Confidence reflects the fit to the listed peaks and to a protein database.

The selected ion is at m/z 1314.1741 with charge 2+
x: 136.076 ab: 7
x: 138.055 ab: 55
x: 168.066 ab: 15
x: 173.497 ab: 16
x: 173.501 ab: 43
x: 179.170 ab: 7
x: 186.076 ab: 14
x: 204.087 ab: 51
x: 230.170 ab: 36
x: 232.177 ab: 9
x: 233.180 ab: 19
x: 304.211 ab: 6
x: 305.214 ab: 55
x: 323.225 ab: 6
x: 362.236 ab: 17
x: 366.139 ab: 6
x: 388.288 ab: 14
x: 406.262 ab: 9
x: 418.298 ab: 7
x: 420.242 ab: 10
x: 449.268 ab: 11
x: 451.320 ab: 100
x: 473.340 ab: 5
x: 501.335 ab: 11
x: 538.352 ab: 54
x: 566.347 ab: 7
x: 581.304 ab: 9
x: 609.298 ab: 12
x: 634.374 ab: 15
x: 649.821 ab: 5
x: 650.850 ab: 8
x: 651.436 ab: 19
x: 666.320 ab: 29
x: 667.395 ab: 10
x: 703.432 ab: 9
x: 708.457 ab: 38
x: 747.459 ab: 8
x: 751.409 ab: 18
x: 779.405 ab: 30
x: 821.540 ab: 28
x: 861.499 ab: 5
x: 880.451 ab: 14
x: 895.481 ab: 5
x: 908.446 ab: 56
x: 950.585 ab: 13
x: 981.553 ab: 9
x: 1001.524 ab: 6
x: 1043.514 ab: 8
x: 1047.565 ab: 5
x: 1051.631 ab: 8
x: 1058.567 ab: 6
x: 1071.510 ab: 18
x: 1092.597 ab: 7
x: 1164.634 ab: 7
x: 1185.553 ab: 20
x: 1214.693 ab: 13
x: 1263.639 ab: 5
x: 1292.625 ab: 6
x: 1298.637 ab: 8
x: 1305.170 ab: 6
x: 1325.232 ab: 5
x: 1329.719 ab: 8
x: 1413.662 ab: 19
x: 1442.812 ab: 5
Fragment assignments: y1 451.320 | b6 908.446 | cleaved tag 305.214 | y2 538.352 | y4 708.457 | b5 779.405 | b4 666.320 | y5 821.540 | b8 1185.553 | b10 1413.662 | y3 651.436 | a5 751.409 | b7 1071.510 | b1 362.236 | a6 880.451 | y8 1214.693 | y6 950.585 | b3 609.298 | b2 449.268 | a3 581.304 | y9 1329.719 | a7 1043.514 | y7 1051.631 | b9 1298.637 | immonium Y 136.076 | y15-NH3++ 1001.524 | precursor-H2O++ 1305.170 | y10 1442.812
ID: [TMTpro]-GSC[Carbamidomethyl]GLEYNLDYTELGLSK[TMTpro]
How sure: 99%
Precursor mass error: -4.2 ppm; Backbone bonds with an ion: 17 of 17; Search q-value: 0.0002; From protein: Store-operated calcium entry-associated regulatory factor (Saraf, Q6AYN2); Position in protein: 129-146; Protein's organism: Rattus norvegicus; Order not fixed by the main ion series: none

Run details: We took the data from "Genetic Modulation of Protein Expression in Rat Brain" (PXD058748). Sample organism: Rattus norvegicus. Protein cleavage by trypsin. Fragment spectra were generated by HCD and measured on Orbitrap Fusion.